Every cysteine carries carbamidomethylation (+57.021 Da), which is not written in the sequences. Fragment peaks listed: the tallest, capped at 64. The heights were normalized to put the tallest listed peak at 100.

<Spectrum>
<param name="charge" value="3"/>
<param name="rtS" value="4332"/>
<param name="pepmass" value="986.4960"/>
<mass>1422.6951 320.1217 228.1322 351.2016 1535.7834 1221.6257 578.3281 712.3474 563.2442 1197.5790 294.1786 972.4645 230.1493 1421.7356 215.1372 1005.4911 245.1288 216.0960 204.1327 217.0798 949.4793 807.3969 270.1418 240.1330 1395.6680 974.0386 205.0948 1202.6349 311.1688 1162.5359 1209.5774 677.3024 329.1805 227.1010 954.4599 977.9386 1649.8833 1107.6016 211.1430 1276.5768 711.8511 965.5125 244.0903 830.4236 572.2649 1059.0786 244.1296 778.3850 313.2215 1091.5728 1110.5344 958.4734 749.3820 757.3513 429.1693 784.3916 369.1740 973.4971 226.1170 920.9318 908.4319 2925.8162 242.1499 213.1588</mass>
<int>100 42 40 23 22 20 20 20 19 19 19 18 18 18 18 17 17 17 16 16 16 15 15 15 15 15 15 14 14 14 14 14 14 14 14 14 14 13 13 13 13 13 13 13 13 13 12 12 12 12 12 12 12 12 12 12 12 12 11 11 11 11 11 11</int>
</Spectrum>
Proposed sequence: FGDTAANTGILTM[+15.9949]LNSLDATKDINIGFK - 90%
Error: -6.4 ppm
Backbone bonds with an ion: 10 of 27
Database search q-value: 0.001
Organism: Phaeodactylum tricornutum
Peak identities:
205.0948 → b2
226.1170 → int TAA-H2O
244.1296 → int TAA
294.1786 → y2
320.1217 → b3
351.2016 → y3
563.2442 → b6
578.3281 → y5
677.3024 → b7
1221.6257 → y11
1421.7356 → y13
1422.6951 → b14
1535.7834 → y14

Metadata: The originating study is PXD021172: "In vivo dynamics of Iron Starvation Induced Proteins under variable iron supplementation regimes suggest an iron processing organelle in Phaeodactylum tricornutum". Origin (species): Phaeodactylum tricornutum. Experimental condition: material: cells. Proteins were digested with trypsin. Instrument of acquisition: Q Exactive Plus.